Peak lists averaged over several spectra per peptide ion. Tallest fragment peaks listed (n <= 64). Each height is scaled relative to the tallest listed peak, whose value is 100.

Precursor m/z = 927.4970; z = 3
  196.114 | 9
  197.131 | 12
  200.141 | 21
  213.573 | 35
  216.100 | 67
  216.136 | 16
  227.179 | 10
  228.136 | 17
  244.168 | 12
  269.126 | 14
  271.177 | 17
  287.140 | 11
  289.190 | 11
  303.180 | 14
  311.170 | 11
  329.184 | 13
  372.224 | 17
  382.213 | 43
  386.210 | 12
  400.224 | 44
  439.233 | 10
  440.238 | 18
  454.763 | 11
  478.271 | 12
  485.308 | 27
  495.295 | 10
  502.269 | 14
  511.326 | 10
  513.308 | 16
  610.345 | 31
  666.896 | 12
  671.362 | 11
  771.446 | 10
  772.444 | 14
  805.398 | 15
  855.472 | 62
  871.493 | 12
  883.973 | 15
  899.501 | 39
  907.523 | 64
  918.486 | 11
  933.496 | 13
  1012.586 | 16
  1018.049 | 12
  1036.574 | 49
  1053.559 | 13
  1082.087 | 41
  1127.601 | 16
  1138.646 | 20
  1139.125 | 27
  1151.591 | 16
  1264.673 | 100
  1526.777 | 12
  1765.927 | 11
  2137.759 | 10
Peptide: LASQIGAGLVGVMY[Carbamidomethyl]VLDEPSIGLHQR [good, 90%]
Matched intensity: 44% | Backbone bonds with an ion: 9 of 25 | Species: Escherichia coli | Order taken from the database: L1-Q4, G6-V15, P19-I21, G22-L23, Q25-R26
Peak assignments:
244.168 a3
269.126 internal ASQ-H2O
287.140 internal ASQ
303.180 y2
311.170 internal SQI-H2O
329.184 internal SQI
372.224 a4
382.213 b4-H2O
386.210 internal SQIG
400.224 b4
440.238 y3
485.308 a5
495.295 b5-H2O
513.308 b5
610.345 y5
907.523 y8
1036.574 y9
1151.591 y10
1264.673 y11

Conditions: Sample: Escherichia coli. The experiment used HCD for fragmentation.